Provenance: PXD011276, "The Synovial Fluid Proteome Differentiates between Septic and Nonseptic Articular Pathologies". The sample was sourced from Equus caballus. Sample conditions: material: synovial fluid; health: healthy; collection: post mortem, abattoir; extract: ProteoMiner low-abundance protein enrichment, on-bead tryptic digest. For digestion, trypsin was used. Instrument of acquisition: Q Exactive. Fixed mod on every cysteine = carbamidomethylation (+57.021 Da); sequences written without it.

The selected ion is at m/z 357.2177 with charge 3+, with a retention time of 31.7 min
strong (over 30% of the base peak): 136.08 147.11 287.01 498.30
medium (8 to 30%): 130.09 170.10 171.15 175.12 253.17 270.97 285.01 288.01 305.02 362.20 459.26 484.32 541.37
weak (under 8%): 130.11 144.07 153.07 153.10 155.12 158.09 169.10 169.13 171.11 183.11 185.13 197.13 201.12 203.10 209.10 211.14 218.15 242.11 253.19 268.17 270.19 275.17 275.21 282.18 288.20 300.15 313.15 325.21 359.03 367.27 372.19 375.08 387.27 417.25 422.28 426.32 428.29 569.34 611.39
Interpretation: LRLDLPSGAK [99%]
Modifications: none
Molecular formula: C47H84N14O14
Calculated monoisotopic mass: 1068.6291 Da
Bonds covered: 7 of 9
Residues the ladder does not order: L1-R2, L3-D4
Fragment ions:
  147.11 y1 +K
  218.15 y2 +A
  275.17 y3 +G
  362.20 y4 +S
  459.26 y5 +P
  270.19 b2 +LR
  498.30 b4 +LD
  611.39 b5 +L
  130.09 y1-NH3
  201.12 y2-NH3
  253.17 b2-NH3
  242.11 int(PSG)
  313.15 int(PSGA)